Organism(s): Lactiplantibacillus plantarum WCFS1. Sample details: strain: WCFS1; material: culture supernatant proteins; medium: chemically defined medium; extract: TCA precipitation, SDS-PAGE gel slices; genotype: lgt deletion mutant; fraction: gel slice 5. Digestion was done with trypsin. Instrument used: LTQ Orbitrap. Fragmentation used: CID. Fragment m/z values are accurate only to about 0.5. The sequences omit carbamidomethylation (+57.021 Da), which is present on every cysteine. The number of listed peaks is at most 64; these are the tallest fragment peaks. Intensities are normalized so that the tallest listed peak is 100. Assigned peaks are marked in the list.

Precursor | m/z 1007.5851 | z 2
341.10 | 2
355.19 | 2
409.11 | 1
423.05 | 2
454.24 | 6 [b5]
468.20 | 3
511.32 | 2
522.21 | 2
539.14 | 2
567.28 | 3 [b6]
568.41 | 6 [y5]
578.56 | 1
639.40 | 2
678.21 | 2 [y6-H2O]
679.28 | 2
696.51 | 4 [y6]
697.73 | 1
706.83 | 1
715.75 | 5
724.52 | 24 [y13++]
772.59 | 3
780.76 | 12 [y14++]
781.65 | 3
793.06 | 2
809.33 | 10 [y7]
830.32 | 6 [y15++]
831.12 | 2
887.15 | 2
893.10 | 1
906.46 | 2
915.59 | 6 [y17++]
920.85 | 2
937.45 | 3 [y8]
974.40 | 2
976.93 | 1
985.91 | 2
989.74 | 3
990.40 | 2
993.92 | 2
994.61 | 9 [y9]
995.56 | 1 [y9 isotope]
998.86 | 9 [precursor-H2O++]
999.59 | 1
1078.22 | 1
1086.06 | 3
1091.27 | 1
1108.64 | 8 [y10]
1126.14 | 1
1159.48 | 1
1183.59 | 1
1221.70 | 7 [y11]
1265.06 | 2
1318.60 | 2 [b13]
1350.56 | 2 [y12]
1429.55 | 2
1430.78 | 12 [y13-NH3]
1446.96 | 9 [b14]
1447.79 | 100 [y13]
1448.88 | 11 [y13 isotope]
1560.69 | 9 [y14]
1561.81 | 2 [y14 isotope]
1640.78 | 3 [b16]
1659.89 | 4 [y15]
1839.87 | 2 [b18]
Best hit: ALGLVIPELNGKLQGHAQR
Probability correct: 0.99
Precursor error: +3.6 ppm; Bonds covered: 14 of 18; Protein: Glyceraldehyde-3-phosphate dehydrogenase (gapB, F9UM10); Location: 221-239; Precursor neutral mass: 2013.156 Da